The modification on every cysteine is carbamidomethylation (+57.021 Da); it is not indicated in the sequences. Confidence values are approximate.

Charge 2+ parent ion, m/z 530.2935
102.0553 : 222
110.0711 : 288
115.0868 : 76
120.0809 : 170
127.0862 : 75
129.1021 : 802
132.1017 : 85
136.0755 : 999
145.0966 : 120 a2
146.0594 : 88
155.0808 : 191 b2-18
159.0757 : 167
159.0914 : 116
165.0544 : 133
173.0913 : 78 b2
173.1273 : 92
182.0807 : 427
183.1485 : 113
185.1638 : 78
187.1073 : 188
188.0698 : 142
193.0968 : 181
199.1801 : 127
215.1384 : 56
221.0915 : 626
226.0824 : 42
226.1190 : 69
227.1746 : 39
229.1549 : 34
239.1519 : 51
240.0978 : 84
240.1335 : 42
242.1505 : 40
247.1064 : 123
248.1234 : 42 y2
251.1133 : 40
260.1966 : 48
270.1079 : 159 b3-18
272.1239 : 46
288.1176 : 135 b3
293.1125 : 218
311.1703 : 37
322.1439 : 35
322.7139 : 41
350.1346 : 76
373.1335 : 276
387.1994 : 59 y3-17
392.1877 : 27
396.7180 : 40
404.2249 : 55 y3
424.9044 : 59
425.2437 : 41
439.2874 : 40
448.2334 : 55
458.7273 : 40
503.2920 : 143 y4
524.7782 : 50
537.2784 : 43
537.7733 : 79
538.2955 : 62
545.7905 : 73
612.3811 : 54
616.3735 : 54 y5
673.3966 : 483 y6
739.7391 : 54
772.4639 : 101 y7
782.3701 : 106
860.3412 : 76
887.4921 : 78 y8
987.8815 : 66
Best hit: ATDVGIVRTQ
Confidence: 0.99
Modifications: none; Monoisotopic mass: 1058.5720 Da; Precursor mass error: +0.4 ppm; Bond coverage: 7 of 9; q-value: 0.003; Protein's organism: Pseudomonas aeruginosa; Precursor neutral mass: 1058.572 Da; Termini: one end was not made by the enzyme; Order not shown by the fragments: A1-T2, T9-Q10

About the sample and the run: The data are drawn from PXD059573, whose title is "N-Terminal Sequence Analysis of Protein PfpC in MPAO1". Sampled organism(s): Pseudomonas aeruginosa PAO1. Sample details: strain: MPAO1; extract: in-gel protease digest. The enzyme used for digestion was chymotrypsin. These spectra were measured on Q Exactive HF.